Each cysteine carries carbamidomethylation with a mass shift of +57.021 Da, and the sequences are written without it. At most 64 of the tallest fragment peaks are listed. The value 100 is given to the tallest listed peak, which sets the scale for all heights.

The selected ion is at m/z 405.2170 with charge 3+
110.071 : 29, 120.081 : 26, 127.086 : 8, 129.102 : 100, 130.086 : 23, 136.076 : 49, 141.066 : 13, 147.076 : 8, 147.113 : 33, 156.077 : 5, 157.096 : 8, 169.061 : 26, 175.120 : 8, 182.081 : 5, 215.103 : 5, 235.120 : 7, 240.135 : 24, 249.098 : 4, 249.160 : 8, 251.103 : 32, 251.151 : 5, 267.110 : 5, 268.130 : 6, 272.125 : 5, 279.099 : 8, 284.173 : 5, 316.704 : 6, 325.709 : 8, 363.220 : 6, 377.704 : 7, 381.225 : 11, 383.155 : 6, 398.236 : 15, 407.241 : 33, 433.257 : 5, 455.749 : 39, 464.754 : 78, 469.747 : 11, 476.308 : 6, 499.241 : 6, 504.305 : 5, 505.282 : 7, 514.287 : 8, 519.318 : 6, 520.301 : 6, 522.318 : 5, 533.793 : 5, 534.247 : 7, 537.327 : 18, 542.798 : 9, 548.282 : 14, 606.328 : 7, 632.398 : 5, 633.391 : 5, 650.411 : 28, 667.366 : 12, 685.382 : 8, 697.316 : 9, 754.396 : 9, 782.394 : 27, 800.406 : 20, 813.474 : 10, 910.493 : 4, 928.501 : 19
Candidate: EGVDYIRPHK [0.99]
Modified residues: none
Calculated mass: 1212.6251 Da
Error: +3.3 ppm
Backbone bonds with an ion: 9 of 9
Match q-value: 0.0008
Measured neutral mass: 1212.629 Da
Fragment annotation:
| m/z | ion |
|---|---|
| 129.102 | y1-H2O |
| 464.754 | y7²⁺ |
| 136.076 | imm. Y |
| 455.749 | y7-H2O²⁺ |
| 147.113 | y1 |
| 407.241 | y6²⁺ |
| 251.103 | DY-CO internal |
| 110.071 | imm. H |
| 650.411 | y5 |
| 169.061 | b2-H2O |
| 130.086 | y1-NH3 |
| 928.501 | y7 |
| 537.327 | y4 |
| 548.282 | DYIR internal |
| 381.225 | y3 |
| 813.474 | y6 |
| 542.798 | y9²⁺ |
| 157.096 | GV internal |
| 279.099 | DY internal |
| 514.287 | y8²⁺ |
| 325.709 | y5²⁺ |
| 235.120 | PH internal |
| 505.282 | y8-H2O²⁺ |
| 519.318 | y4-H2O |
| 383.155 | b4-H2O |
| 268.130 | b3-H2O |
| 520.301 | y4-NH3 |
| 215.103 | VD internal |
| 272.125 | GVD internal |
| 533.793 | y9-H2O²⁺ |
| 284.173 | y2 |
| 504.305 | IRPH internal |
| 433.257 | YIR internal |
| 910.493 | y7-H2O |

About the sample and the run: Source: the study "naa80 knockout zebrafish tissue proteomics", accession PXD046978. Sample origin: Danio rerio. Digest: trypsin. Acquisition details: instrument Orbitrap Exploris 480, fragmentation HCD.